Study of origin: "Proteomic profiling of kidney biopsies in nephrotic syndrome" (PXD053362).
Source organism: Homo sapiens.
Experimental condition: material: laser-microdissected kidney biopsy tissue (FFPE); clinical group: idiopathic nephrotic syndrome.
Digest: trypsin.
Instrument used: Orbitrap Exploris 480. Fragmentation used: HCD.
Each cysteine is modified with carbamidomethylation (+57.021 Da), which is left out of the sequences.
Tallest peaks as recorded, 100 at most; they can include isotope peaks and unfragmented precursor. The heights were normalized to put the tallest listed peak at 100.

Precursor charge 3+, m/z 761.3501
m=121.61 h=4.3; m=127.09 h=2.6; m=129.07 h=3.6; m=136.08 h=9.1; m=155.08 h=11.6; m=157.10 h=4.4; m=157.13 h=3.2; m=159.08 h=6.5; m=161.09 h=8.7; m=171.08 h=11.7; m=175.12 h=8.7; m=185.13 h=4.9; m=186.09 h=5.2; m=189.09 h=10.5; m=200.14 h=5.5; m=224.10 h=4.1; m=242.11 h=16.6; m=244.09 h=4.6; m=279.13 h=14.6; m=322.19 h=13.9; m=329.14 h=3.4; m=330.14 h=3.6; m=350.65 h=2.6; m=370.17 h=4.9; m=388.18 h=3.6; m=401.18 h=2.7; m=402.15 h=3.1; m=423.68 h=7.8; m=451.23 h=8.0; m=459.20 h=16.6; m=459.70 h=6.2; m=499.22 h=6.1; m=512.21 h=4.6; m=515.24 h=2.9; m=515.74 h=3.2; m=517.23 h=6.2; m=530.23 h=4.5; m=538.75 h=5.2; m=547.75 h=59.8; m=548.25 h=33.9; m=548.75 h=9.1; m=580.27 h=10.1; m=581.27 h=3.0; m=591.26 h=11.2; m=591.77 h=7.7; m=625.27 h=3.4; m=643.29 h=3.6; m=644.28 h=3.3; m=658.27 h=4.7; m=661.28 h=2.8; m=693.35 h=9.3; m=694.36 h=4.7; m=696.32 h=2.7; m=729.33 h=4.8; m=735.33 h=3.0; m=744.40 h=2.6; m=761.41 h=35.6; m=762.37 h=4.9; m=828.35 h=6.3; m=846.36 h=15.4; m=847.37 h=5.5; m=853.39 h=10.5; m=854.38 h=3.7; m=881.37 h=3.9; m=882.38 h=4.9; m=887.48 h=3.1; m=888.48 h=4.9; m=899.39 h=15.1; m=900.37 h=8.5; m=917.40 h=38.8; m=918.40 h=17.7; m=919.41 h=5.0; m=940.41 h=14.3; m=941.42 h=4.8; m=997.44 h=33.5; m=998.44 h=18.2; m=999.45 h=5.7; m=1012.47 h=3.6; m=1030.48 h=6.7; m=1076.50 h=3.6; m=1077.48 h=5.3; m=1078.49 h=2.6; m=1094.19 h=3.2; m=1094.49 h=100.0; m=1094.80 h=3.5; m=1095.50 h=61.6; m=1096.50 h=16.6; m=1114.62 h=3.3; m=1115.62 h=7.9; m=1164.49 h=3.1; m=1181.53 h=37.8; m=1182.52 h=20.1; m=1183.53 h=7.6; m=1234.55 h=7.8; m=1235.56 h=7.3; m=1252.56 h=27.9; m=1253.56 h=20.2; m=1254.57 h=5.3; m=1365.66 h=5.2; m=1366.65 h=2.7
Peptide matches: not identified
Measured neutral mass: 2281.028 Da